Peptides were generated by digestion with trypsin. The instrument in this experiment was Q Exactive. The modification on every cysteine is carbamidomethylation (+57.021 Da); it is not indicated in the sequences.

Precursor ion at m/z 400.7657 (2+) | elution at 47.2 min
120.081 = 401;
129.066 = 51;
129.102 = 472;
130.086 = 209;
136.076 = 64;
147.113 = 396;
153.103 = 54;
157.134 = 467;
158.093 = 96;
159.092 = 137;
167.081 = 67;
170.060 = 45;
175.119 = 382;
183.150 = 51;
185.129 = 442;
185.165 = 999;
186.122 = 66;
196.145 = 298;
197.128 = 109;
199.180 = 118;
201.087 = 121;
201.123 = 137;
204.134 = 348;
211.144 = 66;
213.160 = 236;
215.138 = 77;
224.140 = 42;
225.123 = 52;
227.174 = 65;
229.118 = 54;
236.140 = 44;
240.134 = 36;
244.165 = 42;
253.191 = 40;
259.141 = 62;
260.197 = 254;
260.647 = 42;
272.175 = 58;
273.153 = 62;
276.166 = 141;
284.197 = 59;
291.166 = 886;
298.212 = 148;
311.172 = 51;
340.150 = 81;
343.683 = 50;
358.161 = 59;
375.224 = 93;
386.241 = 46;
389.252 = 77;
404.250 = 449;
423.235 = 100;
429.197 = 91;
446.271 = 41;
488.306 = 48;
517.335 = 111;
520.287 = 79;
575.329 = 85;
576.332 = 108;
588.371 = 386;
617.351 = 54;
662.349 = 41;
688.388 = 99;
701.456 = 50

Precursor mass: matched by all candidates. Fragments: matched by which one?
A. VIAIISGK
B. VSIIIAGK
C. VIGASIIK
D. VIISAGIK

VIAIISGK, listed as A. The b and y ion matches total 9 for A, 3 for B, 5 for C and 5 for D.

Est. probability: 99%
Fragment assignments:
| m/z | ion |
|---|---|
| 129.102 | y1-H2O |
| 130.086 | y1-NH3 |
| 147.113 | y1 |
| 185.165 | a2 |
| 186.122 | y2-H2O |
| 199.180 | II-CO internal |
| 201.123 | IS internal |
| 204.134 | y2 |
| 213.160 | b2 |
| 227.174 | II internal |
| 273.153 | y3-H2O |
| 284.197 | b3 |
| 291.166 | y3 |
| 298.212 | IAI internal |
| 386.241 | y4-H2O |
| 404.250 | y4 |
| 517.335 | y5 |
| 588.371 | y6 |
| 701.456 | y7 |
Likely also present: LAEIDLK, 2+, precursor 401.24. Ions: b2 185.129, y2 260.197, y3 375.224, y4 488.306, y5 617.351, y6 688.388